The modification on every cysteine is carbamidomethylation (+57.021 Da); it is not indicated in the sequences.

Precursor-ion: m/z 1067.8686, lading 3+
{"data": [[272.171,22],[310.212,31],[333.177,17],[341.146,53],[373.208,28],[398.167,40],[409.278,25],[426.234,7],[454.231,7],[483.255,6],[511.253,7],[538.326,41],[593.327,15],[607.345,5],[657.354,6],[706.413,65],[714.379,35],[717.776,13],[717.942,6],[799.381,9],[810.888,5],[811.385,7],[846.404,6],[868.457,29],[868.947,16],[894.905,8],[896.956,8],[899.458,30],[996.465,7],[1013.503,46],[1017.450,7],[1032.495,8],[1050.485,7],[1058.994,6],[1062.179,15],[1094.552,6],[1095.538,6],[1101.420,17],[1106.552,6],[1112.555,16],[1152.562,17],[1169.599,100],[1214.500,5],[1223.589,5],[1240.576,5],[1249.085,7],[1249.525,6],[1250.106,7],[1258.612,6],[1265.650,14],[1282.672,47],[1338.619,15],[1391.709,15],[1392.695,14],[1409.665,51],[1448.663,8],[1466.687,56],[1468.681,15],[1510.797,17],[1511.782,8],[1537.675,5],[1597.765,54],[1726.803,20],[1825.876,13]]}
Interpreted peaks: 333.177 [y3], 341.146 [int DAGP], 454.231 [int PNLE], 511.253 [int PNLEG], 593.327 [b6], 607.345 [int PGPLEI], 657.354 [y6], 706.413 [b7], 714.379 [y7], 868.457 [y18^2], 896.956 [y19^2], 899.458 [y9], 996.465 [y10-NH3], 1013.503 [y10], 1062.179 [p-NH3^3], 1094.552 [b11], 1095.538 [y11-NH3], 1112.555 [y11], 1152.562 [y12-NH3], 1169.599 [y12], 1223.589 [b12], 1265.650 [y13-NH3], 1282.672 [y13], 1338.619 [b13], 1409.665 [b14], 1448.663 [b15-H2O], 1466.687 [b15], 1510.797 [y15]
Top hit: VPGPLEIPSGM[Oxidation]EDAGPGADIIGVNGQGPNLEGK, probability 0.99
PTMs: oxidation on M11
Elemental formula: C137H221N37O49S
Monoisotopic mass: 3200.5660 Da
Explained intensity: 58%
Protein's organism: Homo sapiens
Measured neutral mass: 3200.584 Da
Order not shown by the fragments: V1-E6, P8-M11, P16-A18, D19-I20, G25-Q26, P28-L30, E31-K33

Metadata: In terms of species, the sample is from Homo sapiens. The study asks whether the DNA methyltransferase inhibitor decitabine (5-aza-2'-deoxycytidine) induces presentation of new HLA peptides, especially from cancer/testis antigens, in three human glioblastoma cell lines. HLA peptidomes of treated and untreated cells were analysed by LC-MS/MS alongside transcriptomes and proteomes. The sample: material: glioblastoma cell line cells. The fragmentation method was HCD.